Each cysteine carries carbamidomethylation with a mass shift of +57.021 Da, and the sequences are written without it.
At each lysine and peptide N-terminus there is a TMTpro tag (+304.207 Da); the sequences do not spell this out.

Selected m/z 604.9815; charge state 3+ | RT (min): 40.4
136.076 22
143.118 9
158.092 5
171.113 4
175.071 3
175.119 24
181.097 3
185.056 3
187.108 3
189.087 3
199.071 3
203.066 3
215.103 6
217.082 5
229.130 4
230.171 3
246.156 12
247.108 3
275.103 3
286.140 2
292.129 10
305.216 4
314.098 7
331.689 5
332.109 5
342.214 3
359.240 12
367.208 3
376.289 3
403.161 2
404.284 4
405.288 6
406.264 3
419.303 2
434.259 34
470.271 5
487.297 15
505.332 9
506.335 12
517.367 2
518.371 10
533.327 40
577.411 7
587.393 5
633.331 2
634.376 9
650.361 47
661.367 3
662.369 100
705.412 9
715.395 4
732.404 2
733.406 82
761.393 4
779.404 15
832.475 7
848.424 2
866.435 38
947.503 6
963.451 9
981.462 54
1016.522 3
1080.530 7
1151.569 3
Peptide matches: {"EVEAVDSEYQLAR": "near certain"}
Chemical formula: C72[13C]7H126N18[15N]2O28 | Mass error: +0.0 ppm | Explained intensity: 89% | Cleavages seen: 12 of 12 | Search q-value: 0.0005 | From protein: Nardilysin (NRDC, O43847) | Position in protein: 307-319 | Taxon: Homo sapiens | Order not shown by the fragments: none
Annotated peaks: 136.076 immonium Y, 143.118 int. AV-CO, 158.092 y1-NH3+, 171.113 int. AV, 175.071 int. DS-CO, 175.119 y1+, 185.056 int. DS-H2O, 187.108 int. VD-CO, 189.087 int. SE-CO, 199.071 int. SE-H2O, 203.066 int. DS, 215.103 int. VD, 217.082 int. SE, 229.130 y2-NH3+, 246.156 y2+, 286.140 int. AVD, 292.129 int. YQ, 305.216 whole tag, 314.098 int. DSE-H2O, 332.109 int. DSE, 342.214 y3-NH3+, 359.240 y3+, 406.264 a1+, 434.259 b1+, 470.271 y4-NH3+, 487.297 y4+, 505.332 a2+, 533.327 b2+, 633.331 y5-NH3+, 634.376 a3+, 650.361 y5+, 662.369 b3+, 705.412 a4+, 715.395 b4-H2O+, 733.406 b4+, 761.393 y6-H2O+, 779.404 y6+, 832.475 b5+, 848.424 y7-H2O+, 866.435 y7+, 947.503 b6+, 963.451 y8-H2O+, 981.462 y8+, 1016.522 b7-H2O+, 1080.530 y9+, 1151.569 y10+

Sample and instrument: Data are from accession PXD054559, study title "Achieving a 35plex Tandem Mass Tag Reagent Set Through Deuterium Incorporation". Species of origin: Homo sapiens. Sample details: material: cells. Protease used: trypsin. Method used for fragmentation: HCD.